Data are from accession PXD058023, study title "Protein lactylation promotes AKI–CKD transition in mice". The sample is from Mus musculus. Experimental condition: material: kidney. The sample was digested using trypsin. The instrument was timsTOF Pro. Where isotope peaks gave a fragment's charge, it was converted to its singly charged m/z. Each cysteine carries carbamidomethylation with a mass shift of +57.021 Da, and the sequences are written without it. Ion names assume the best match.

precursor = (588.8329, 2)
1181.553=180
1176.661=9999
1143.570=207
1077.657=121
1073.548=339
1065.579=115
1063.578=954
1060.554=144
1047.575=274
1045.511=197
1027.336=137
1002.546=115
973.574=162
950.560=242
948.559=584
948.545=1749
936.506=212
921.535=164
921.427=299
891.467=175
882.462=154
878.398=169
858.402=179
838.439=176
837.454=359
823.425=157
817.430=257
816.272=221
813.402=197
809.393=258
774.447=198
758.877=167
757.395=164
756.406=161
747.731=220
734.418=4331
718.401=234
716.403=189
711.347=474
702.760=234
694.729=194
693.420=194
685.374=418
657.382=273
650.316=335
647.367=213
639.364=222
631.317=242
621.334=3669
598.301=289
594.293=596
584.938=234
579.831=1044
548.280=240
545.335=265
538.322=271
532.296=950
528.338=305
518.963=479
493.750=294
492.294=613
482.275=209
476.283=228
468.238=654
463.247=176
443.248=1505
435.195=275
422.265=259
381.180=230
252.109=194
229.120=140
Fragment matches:
y4: 492.294
y5: 621.334
y6: 734.418
y7: 948.545
y8: 1063.578
y8^2: 532.296
b2: 229.120
b3: 443.248
b5: 685.374
b6: 756.406
b8: 1002.546
y6-H2O: 716.403
b4-H2O: 538.322
a5: 657.382
p-H2O^2: 579.831
p: 1176.661
Top candidate: IDK[+86.0368]LEAFVR
P(correct): 90%
Alternative assignments: -
Intensity explained: 66% | Cleavages seen: 7 of 8 | Residues whose order the peaks leave open: F7-V8